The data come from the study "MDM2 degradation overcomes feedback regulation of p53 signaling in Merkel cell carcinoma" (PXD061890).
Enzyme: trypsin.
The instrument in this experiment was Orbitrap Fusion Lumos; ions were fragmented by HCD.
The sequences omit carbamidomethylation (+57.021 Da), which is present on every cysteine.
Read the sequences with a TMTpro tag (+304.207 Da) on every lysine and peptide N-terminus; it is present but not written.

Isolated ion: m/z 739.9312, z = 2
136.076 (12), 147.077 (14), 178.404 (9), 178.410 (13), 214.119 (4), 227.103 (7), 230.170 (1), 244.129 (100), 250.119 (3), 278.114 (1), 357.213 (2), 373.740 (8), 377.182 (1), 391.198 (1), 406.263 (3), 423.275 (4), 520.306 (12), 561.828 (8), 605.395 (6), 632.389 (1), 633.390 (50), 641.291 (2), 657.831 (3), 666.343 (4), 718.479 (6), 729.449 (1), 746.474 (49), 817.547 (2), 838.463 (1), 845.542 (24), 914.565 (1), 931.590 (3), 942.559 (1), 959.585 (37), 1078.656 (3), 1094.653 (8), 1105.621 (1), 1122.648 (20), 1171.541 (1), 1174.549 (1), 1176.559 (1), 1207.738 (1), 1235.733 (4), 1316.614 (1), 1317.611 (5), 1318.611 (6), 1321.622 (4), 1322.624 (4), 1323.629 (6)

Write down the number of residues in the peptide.
10 residues.

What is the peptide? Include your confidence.
TNLIVNYLPQ (0.99)

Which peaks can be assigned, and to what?
m/z 136.076: immonium Y
m/z 147.077: y1
m/z 214.119: int. VN
m/z 227.103: y2-NH3
m/z 244.129: y2
m/z 250.119: int. NY-CO
m/z 278.114: int. NY
m/z 357.213: y3
m/z 377.182: int. VNY
m/z 391.198: int. NYL
m/z 406.263: b1
m/z 520.306: b2
m/z 605.395: a3
m/z 633.390: b3
m/z 718.479: a4
m/z 729.449: b4-NH3
m/z 746.474: b4
m/z 817.547: a5
m/z 845.542: b5
m/z 931.590: a6
m/z 942.559: b6-NH3
m/z 959.585: b6
m/z 1094.653: a7
m/z 1105.621: b7-NH3
m/z 1122.648: b7
m/z 1207.738: a8
m/z 1235.733: b8